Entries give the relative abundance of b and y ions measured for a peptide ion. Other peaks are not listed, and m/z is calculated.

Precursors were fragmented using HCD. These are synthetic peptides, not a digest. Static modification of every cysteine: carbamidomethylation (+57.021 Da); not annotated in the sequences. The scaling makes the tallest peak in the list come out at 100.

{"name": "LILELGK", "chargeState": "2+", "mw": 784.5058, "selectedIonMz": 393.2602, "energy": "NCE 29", "peakList": [[147.113,9,"y1"],[204.134,39,"y2"],[227.175,22,"b2"],[317.218,61,"y3"],[446.261,18,"y4"],[469.302,1,"b4"],[559.345,100,"y5"],[672.429,22,"y6"]]}

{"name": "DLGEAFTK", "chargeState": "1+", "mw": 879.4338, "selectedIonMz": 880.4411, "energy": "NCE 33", "peakList": [[147.113,25,"y1"],[229.118,40,"b2"],[248.160,73,"y2"],[286.140,44,"b3"],[395.229,100,"y3"],[415.182,58,"b4"],[466.266,82,"y4"],[486.219,58,"b5"],[595.309,14,"y5"],[633.288,25,"b6"],[652.330,43,"y6"],[734.336,13,"b7"],[765.414,33,"y7"]]}

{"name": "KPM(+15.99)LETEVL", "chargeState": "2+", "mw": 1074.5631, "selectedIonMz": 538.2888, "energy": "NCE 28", "peakList": [[132.102,31,"y1"],[226.155,1,"b2"],[231.170,15,"y2"],[373.190,1,"b3"],[423.207,4,"b7++"],[486.274,1,"b4"],[615.317,6,"b5"],[716.365,7,"b6"],[845.407,100,"b7"],[944.476,45,"b8"]]}

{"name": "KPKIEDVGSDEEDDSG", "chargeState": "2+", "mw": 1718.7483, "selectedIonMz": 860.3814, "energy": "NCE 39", "peakList": [[163.071,52,"y2"],[226.155,100,"b2"],[354.250,13,"b3"],[467.334,19,"b4"],[535.280,15,"b10++"],[596.377,14,"b5"],[599.801,6,"b11++"],[711.404,33,"b6"],[810.472,38,"b7"],[867.493,16,"b8"],[954.525,14,"b9"],[1069.552,27,"b10"],[1198.595,16,"b11"],[1327.638,8,"b12"]]}

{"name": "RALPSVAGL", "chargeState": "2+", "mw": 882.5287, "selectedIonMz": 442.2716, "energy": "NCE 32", "peakList": [[132.102,59,"y1"],[189.123,74,"y2"],[228.146,1,"b2"],[260.160,10,"y3"],[263.161,1,"b5++"],[312.695,2,"b6++"],[341.230,12,"b3"],[348.214,2,"b7++"],[525.314,63,"b5"],[543.314,2,"y6"],[624.383,100,"b6"],[695.420,57,"b7"],[752.441,57,"b8"]]}

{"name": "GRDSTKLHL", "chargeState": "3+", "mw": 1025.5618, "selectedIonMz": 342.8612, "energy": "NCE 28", "peakList": [[132.102,44,"y1"],[214.130,11,"b2"],[269.161,48,"y2"],[306.197,5,"y5++"],[329.157,55,"b3"],[349.713,14,"y6++"],[379.711,14,"b7++"],[382.245,30,"y3"],[407.227,2,"y7++"],[416.189,30,"b4"],[448.241,100,"b8++"],[510.340,24,"y4"],[517.237,19,"b5"],[611.388,4,"y5"],[645.331,21,"b6"],[758.416,9,"b7"]]}